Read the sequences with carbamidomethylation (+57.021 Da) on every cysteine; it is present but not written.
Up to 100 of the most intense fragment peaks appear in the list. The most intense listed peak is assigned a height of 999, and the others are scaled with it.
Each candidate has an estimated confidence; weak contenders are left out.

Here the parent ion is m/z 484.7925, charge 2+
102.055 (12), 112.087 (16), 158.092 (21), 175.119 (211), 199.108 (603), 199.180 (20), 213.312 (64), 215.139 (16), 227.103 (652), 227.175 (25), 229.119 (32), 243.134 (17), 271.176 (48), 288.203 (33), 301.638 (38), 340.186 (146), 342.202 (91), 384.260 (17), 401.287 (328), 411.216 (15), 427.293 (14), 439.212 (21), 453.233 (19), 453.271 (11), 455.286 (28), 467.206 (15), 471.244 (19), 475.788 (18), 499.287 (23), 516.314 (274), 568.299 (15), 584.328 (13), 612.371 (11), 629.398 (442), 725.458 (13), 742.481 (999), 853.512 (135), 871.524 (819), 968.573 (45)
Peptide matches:
1) PELLDLLR: almost certain
Mods: none
Calculated mass: 967.5702 Da
Mass error: +0.2 ppm
Matched intensity: 96%
Observed mass: 967.570 Da
Termini: one end was not made by the enzyme
Peak identities: 102.055 -> imm. E; 112.087 -> imm. R-NH3; 158.092 -> y1-NH3; 175.119 -> y1; 199.108 -> a2; 199.180 -> int LL-CO; 215.139 -> int EL-CO; 227.103 -> b2; 227.175 -> int LL; 229.119 -> int LD; 243.134 -> int EL; 271.176 -> y2-NH3; 288.203 -> y2; 340.186 -> b3; 342.202 -> int LLD; 384.260 -> y3-NH3; 401.287 -> y3; 453.271 -> b4; 455.286 -> int LLDL; 471.244 -> int ELLD; 475.788 -> precursor-H2O 2+; 499.287 -> y4-NH3; 516.314 -> y4; 568.299 -> b5; 612.371 -> y5-NH3; 629.398 -> y5; 725.458 -> y6-NH3; 742.481 -> y6; 853.512 -> y7-H2O; 871.524 -> y7; 968.573 -> precursor

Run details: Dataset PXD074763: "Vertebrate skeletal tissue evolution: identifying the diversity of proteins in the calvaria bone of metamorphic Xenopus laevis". Sample: Xenopus laevis. Proteins were subjected to digestion with trypsin. Analysis was carried out on Q Exactive HF-X. These are deconvoluted peaks, so an ion of higher charge, the precursor included, can appear at its 1+ m/z.